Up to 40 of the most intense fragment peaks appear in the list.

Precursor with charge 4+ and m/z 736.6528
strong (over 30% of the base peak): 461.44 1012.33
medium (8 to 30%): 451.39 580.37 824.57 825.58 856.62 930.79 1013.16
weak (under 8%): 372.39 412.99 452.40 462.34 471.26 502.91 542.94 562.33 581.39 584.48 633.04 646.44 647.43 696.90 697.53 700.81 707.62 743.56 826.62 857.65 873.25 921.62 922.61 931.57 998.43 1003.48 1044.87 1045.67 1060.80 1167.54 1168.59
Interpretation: (itraq8)-IIDPLPPIDHSEIDYPPFEK(itraq8) (90%)
Elemental formula: C124[13C]14H211N29[15N]2O39
Matched intensity: 79%
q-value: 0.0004
Observed mass: 2942.582 Da
Order taken from the database: I1-D3, P6-I13, P17-F18
Identified fragments: 412.99 y4++, 451.39 y1, 452.40 y1 isotope, 461.44 y5++, 542.94 y6++, 562.33 y2-H2O, 580.37 y2, 581.39 y2 isotope, 646.44 b3, 647.43 b3 isotope, 743.56 b4, 824.57 y4, 825.58 y4 isotope, 856.62 b5, 857.65 b5 isotope, 873.25 b13++, 921.62 y5, 922.61 y5 isotope, 930.79 b14++, 1012.33 b15++, 1044.87 y15++, 1060.80 b16++

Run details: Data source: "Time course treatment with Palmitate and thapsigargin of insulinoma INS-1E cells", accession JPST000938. The sample material stems from Rattus rattus. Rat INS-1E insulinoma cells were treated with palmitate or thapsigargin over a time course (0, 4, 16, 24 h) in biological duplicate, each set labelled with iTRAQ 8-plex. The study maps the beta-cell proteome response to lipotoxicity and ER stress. Recorded for this sample: material: INS-1E insulinoma cells; strain: INS-1E. The proteins had been digested by trypsin. The instrument in this experiment was LTQ Orbitrap Velos; ions were fragmented by CID. Low-resolution MS/MS; allow 0.5 m/z on fragment masses.